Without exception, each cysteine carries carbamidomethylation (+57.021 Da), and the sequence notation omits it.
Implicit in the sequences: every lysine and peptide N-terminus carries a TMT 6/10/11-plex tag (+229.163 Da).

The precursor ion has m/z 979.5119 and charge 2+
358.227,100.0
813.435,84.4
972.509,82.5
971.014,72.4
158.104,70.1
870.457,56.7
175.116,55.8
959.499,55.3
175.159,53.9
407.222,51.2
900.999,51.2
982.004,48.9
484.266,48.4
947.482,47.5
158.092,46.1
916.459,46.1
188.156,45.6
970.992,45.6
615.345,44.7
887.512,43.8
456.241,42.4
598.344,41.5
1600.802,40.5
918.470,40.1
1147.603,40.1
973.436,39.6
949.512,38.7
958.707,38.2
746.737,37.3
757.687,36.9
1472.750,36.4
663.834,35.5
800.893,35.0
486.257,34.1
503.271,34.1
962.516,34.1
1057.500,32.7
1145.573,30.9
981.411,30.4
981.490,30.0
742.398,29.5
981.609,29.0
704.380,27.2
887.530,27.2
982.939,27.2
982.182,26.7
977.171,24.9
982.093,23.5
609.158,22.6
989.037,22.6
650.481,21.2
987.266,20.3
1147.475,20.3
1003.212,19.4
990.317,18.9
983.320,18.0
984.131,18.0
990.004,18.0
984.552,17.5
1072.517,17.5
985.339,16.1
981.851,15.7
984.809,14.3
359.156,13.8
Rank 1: QQQQAGSDLGTLQGAAR
Posterior probability: 0.99
Alternatives: none
Calculated monoisotopic mass: 1957.0180 Da
Precursor mass error: -4.5 ppm
Share of listed intensity explained: 29%
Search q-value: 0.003
Precursor neutral mass: 1957.009 Da
Peptide ends: one end was not made by the enzyme
Residues whose order the peaks leave open: S7-D8, L9-T11, L12-A16
Ion assignments:
358.227,100.0 = b1
813.435,84.4 = b5
972.509,82.5 = ?
971.014,72.4 = p-NH3^2+
158.104,70.1 = ?
870.457,56.7 = b6
175.116,55.8 = y1
959.499,55.3 = ?
175.159,53.9 = ?
407.222,51.2 = ?
900.999,51.2 = ?
982.004,48.9 = ?
484.266,48.4 = ?
947.482,47.5 = ?
158.092,46.1 = y1-NH3
916.459,46.1 = ?
188.156,45.6 = ?
970.992,45.6 = ?
615.345,44.7 = y6
887.512,43.8 = ?
456.241,42.4 = ?
598.344,41.5 = ?
1600.802,40.5 = y16
918.470,40.1 = ?
1147.603,40.1 = ?
973.436,39.6 = ?
949.512,38.7 = ?
958.707,38.2 = ?
746.737,37.3 = ?
757.687,36.9 = ?
1472.750,36.4 = y15
663.834,35.5 = y14-H2O^2+
800.893,35.0 = y16^2+
486.257,34.1 = ?
503.271,34.1 = ?
962.516,34.1 = ?
1057.500,32.7 = ?
1145.573,30.9 = y12
981.411,30.4 = ?
981.490,30.0 = ?
742.398,29.5 = b4
981.609,29.0 = ?
704.380,27.2 = ?
887.530,27.2 = ?
982.939,27.2 = ?
982.182,26.7 = ?
977.171,24.9 = ?
982.093,23.5 = ?
609.158,22.6 = ?
989.037,22.6 = ?
650.481,21.2 = ?
987.266,20.3 = ?
1147.475,20.3 = ?
1003.212,19.4 = ?
990.317,18.9 = ?
983.320,18.0 = ?
984.131,18.0 = ?
990.004,18.0 = ?
984.552,17.5 = ?
1072.517,17.5 = b8
985.339,16.1 = ?
981.851,15.7 = ?
984.809,14.3 = ?
359.156,13.8 = ?

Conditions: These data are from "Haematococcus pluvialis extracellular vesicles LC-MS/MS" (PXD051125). Protease for the digest: trypsin.